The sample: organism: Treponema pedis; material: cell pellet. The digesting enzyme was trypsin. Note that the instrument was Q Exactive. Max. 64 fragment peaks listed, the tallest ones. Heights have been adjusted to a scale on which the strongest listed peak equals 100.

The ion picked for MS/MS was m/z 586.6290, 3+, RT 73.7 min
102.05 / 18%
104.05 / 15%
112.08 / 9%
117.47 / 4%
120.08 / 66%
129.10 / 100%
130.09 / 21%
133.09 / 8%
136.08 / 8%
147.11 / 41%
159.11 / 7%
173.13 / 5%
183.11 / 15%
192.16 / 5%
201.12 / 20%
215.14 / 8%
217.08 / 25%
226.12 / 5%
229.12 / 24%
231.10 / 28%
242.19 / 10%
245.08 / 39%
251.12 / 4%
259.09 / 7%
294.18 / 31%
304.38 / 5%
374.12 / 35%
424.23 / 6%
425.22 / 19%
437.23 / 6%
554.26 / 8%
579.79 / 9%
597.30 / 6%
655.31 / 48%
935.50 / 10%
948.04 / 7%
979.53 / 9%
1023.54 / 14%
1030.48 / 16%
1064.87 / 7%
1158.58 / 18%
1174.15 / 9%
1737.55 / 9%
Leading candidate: IDEELKDFITEMFK 99%
PTMs: none
Molecular formula: C80H124N16O26S
Calculated monoisotopic mass: 1756.8593 Da
Explained intensity: 78%
Cleavages seen: 8 of 13
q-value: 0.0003
Residues whose order the peaks leave open: I1-D2, E3-L5, D7-I9
Explained peaks: 102.05 [imm(E)]; 104.05 [imm(M)]; 120.08 [imm(F)]; 129.10 [y1-H2O+]; 130.09 [y1-NH3+]; 147.11 [y1+]; 201.12 [a2+]; 215.14 [internal IT]; 217.08 [internal DE-CO]; 229.12 [b2+]; 231.10 [internal TE]; 242.19 [internal LK]; 245.08 [internal DE]; 259.09 [internal EE]; 294.18 [y2+]; 374.12 [internal DEE]; 425.22 [y3+]; 554.26 [y4+]; 655.31 [y5+]; 1030.48 [y8+]; 1158.58 [y9+]